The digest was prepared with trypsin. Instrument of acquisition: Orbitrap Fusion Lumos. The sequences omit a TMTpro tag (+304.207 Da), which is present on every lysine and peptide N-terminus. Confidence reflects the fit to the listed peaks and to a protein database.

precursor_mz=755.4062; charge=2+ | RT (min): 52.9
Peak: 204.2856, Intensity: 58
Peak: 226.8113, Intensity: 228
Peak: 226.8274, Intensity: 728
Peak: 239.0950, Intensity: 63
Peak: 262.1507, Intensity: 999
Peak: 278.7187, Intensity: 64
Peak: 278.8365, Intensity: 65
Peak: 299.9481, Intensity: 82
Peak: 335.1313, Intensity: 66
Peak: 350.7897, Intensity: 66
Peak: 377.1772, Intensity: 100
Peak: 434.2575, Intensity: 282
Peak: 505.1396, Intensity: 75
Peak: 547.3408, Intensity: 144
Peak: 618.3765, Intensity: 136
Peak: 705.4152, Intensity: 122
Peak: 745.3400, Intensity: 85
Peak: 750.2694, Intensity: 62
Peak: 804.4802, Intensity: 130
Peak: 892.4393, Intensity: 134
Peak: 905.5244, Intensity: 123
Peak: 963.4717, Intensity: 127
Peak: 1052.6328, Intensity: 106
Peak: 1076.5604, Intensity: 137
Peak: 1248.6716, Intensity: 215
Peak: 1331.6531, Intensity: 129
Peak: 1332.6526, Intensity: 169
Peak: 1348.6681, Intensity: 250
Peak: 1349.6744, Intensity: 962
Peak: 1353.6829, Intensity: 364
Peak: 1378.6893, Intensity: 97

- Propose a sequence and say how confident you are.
  Q(deam)LASVTVEDSR - 0.99

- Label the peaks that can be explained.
  y2 +SR	262.1507
y3 +D	377.1772
y8	892.4393
y9 +A	963.4717
y10 +L	1076.5604
b1 +Q(deam)	434.2575
b2 +L	547.3408
b3 +A	618.3765
b4 +S	705.4152
b5 +V	804.4802
b6 +T	905.5244
b9 +VED	1248.6716

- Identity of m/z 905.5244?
  m/z 905.5244 is due to b6, that is, the first 6 residues (QLASVT), charge 1+.

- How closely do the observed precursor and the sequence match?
  The calculated value is m/z 755.4076, and the resulting error is -1.9 ppm.